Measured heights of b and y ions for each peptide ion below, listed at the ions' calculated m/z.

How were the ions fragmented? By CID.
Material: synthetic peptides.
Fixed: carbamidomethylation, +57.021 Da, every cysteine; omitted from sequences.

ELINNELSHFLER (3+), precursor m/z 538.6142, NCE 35
175.119/0.006 [y(1)]
209.126/0.001 [y(3)²⁺]
243.134/0.020 [b(2)]
282.661/0.002 [y(4)²⁺]
304.162/0.028 [y(2)]
351.190/0.054 [y(5)²⁺]
356.218/0.007 [b(3)]
394.706/0.122 [y(6)²⁺]
417.246/0.018 [y(3)]
451.248/0.189 [y(7)²⁺]
470.261/0.002 [b(4)]
515.769/0.281 [y(8)²⁺]
525.764/0.002 [b(9)²⁺]
564.314/0.043 [y(4)]
572.791/0.246 [y(9)²⁺]
584.304/0.001 [b(5)]
599.299/0.001 [b(10)²⁺]
629.812/1.000 [y(10)²⁺]
655.841/0.001 [b(11)²⁺]
686.354/0.182 [y(11)²⁺]
701.373/0.004 [y(5)]
713.346/0.001 [b(6)]
720.362/0.003 [b(12)²⁺]
742.896/0.004 [y(12)²⁺]
788.405/0.003 [y(6)]
826.430/0.001 [b(7)]
901.489/0.002 [y(7)]
913.463/0.001 [b(8)]
1030.532/0.001 [y(8)]
1197.590/0.001 [b(10)]

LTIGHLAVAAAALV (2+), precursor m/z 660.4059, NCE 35
215.139/0.001 [b(2)]
231.170/0.038 [y(2)]
302.207/0.016 [y(3)]
328.223/0.002 [b(3)]
373.245/0.026 [y(4)]
385.245/0.001 [b(4)]
403.250/0.001 [b(8)²⁺]
438.769/0.006 [b(9)²⁺]
444.282/0.020 [y(5)]
468.287/0.001 [y(10)²⁺]
474.287/0.028 [b(10)²⁺]
509.806/0.214 [b(11)²⁺]
515.319/0.030 [y(6)]
522.303/0.009 [b(5)]
545.324/1.000 [b(12)²⁺]
601.866/0.916 [b(13)²⁺]
603.864/0.011 [y(13)²⁺]
614.387/0.015 [y(7)]
635.388/0.010 [b(6)]
685.424/0.001 [y(8)]
706.425/0.018 [b(7)]
798.508/0.002 [y(9)]
805.493/0.067 [b(8)]
876.530/0.055 [b(9)]
935.567/0.001 [y(10)]
947.567/0.096 [b(10)]
992.589/0.005 [y(11)]
1018.604/0.095 [b(11)]
1089.641/0.212 [b(12)]
1105.673/0.003 [y(12)]
1202.726/0.008 [b(13)]
1206.720/0.001 [y(13)]

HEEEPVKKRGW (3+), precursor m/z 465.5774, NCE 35
205.097/0.010 [y(1)]
209.614/0.001 [y(3)²⁺]
262.119/0.015 [y(2)]
263.101/0.007 [b(4)²⁺]
267.109/0.228 [b(2)]
273.661/0.025 [y(4)²⁺]
311.627/0.028 [b(5)²⁺]
337.708/0.240 [y(5)²⁺]
361.161/0.012 [b(6)²⁺]
387.243/0.039 [y(6)²⁺]
396.151/0.087 [b(3)]
418.220/0.103 [y(3)]
425.209/0.013 [b(7)²⁺]
435.769/1.000 [y(7)²⁺]
489.256/0.042 [b(8)²⁺]
500.290/0.138 [y(8)²⁺]
525.194/0.709 [b(4)]
546.315/0.525 [y(4)]
564.812/0.250 [y(9)²⁺]
567.307/0.031 [b(9)²⁺]
595.817/0.029 [b(10)²⁺]
622.247/0.061 [b(5)]
629.333/0.553 [y(10)²⁺]
674.410/0.436 [y(5)]
721.315/0.162 [b(6)]
773.478/0.039 [y(6)]
849.410/0.011 [b(7)]
870.531/0.042 [y(7)]
977.505/0.002 [b(8)]
999.573/0.002 [y(8)]

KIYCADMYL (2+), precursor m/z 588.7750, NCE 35
242.186/0.029 [b(2)]
295.165/0.394 [y(2)]
376.176/0.006 [b(6)²⁺]
405.250/0.141 [b(3)]
426.206/0.074 [y(3)]
441.696/0.065 [b(7)²⁺]
523.228/0.867 [b(8)²⁺]
541.233/0.110 [y(4)]
565.280/0.199 [b(4)]
612.270/0.061 [y(5)]
636.317/0.203 [b(5)]
751.344/0.178 [b(6)]
772.300/0.139 [y(6)]
882.385/1.000 [b(7)]
935.364/0.062 [y(7)]
1045.448/0.812 [b(8)]
1048.448/0.002 [y(8)]